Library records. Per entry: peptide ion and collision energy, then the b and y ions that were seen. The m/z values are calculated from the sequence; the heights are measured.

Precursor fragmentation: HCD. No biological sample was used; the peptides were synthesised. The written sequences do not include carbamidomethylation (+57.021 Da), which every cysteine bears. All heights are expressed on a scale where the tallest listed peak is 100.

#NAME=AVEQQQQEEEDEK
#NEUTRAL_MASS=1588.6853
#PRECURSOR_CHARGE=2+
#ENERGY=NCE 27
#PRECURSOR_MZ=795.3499
m/z 1034.427 (100) (y8)
m/z 171.113 (91) (b2)
m/z 778.310 (91) (y6)
m/z 1162.486 (87) (y9)
m/z 906.369 (84) (y7)
m/z 649.268 (57) (y5)
m/z 391.182 (52) (y3)
m/z 520.225 (52) (y4)
m/z 710.297 (51) (y11 2+)
m/z 1290.544 (48) (y10)
m/z 1419.587 (48) (y11)
m/z 645.776 (44) (y10 2+)
m/z 276.155 (40) (y2)
m/z 556.273 (38) (b5)
m/z 300.155 (35) (b3)
m/z 428.214 (30) (b4)
m/z 147.113 (23) (y1)
m/z 581.747 (20) (y9 2+)
m/z 684.331 (19) (b6)
m/z 812.390 (13) (b7)
m/z 759.831 (10) (y12 2+)
m/z 941.432 (10) (b8)
m/z 1070.475 (10) (b9)
m/z 1199.517 (7) (b10)
m/z 1314.544 (7) (b11)
m/z 517.717 (5) (y8 2+)
$$$$

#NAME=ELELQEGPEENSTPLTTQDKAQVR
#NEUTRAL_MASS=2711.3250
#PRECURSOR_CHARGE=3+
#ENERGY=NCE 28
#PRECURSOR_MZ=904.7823
m/z 985.993 (100) (y18 2+)
m/z 1256.696 (87) (y11)
m/z 957.482 (54) (y17 2+)
m/z 1050.514 (53) (y19 2+)
m/z 372.177 (51) (b3)
m/z 243.134 (36) (b2)
m/z 628.852 (34) (y11 2+)
m/z 601.378 (22) (y5)
m/z 844.464 (21) (y7)
m/z 1046.559 (19) (y9)
m/z 1114.543 (19) (y20 2+)
m/z 945.511 (15) (y8)
m/z 779.913 (13) (y14 2+)
m/z 1171.085 (13) (y21 2+)
m/z 473.283 (11) (y4)
m/z 175.119 (10) (y1)
m/z 485.261 (10) (b4)
m/z 1357.743 (10) (y12)
m/z 716.405 (8) (y6)
m/z 722.891 (8) (y13 2+)
m/z 1444.775 (8) (y13)
m/z 523.783 (7) (y9 2+)
m/z 613.319 (7) (b5)
m/z 742.362 (7) (b6)
m/z 1558.818 (7) (y14)
m/z 402.246 (6) (y3)
m/z 1235.606 (6) (y22 2+)
m/z 679.375 (5) (y12 2+)
m/z 274.187 (4) (y2)
m/z 799.383 (3) (b7)
m/z 1159.643 (3) (y10)
m/z 301.193 (2) (y5 2+)
m/z 896.436 (2) (b8)
m/z 908.955 (2) (y16 2+)
m/z 1687.861 (2) (y15)
$$$$

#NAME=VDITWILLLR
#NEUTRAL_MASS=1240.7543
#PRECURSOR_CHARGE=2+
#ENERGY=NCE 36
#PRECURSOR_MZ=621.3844
m/z 914.582 (100) (y7)
m/z 813.535 (85) (y6)
m/z 627.455 (76) (y5)
m/z 514.371 (46) (y4)
m/z 175.119 (41) (y1)
m/z 215.103 (37) (b2)
m/z 1027.666 (22) (y8)
m/z 1142.693 (22) (y9)
m/z 401.287 (21) (y3)
m/z 288.203 (15) (y2)
m/z 328.187 (6) (b3)
m/z 429.234 (5) (b4)
m/z 615.314 (4) (b5)
$$$$